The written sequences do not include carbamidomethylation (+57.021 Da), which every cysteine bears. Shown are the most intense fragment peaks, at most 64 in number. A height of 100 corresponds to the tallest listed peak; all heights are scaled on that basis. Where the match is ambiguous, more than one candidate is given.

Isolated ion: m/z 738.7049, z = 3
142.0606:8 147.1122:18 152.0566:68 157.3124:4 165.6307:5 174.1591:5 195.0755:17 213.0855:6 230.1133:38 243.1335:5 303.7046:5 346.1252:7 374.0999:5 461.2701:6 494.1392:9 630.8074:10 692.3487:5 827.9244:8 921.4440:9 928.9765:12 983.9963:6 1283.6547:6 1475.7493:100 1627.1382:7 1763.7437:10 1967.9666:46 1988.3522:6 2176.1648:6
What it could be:
1. TQQTTGSQVGHSLAEEVNSIK, probability 90%
Formula: C91H152N28O36
Calculated mass: 2213.0924 Da
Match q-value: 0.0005
From protein: Major sperm protein (CELE_F53B6.4, Q9XVN1)
Location: 212-232
Species: Caenorhabditis elegans
Precursor neutral mass: 2213.093 Da
What each peak is:
142.0606 8 ?
147.1122 18 y1
152.0566 68 ?
157.3124 4 ?
165.6307 5 ?
174.1591 5 ?
195.0755 17 ?
213.0855 6 b2-NH3
230.1133 38 b2
243.1335 5 ?
303.7046 5 ?
346.1252 7 ?
374.0999 5 ?
461.2701 6 y4
494.1392 9 ?
630.8074 10 ?
692.3487 5 ?
827.9244 8 y16++
921.4440 9 ?
928.9765 12 y18++
983.9963 6 y19-H2O++
1283.6547 6 y12
1475.7493 100 ?
1627.1382 7 ?
1763.7437 10 ?
1967.9666 46 y19-NH3
1988.3522 6 ?
2176.1648 6 ?

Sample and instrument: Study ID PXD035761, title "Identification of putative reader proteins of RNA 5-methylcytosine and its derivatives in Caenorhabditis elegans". Material from Caenorhabditis elegans was analysed. RNA pulldown study to find proteins that read 5-methylcytosine (m5C) and its oxidised derivatives (hm5C, hm5Cm, f5C) in C. elegans. Biotinylated RNA baits carrying modified cytosines in single-strand, double-strand and loop contexts were incubated with whole-worm lysates from gravid adults, with beads-only and unmodified-C baits as controls, in biological triplicate. Experimental condition: material: whole worm lysate, RNA bait pulldown; time: gravid adult; medium: NGM plates with E. coli HB101. The protease here was trypsin. Acquisition instrument: Q Exactive. The peak lists were processed by MaxQuant, which moves fragments of known charge to their 1+ m/z.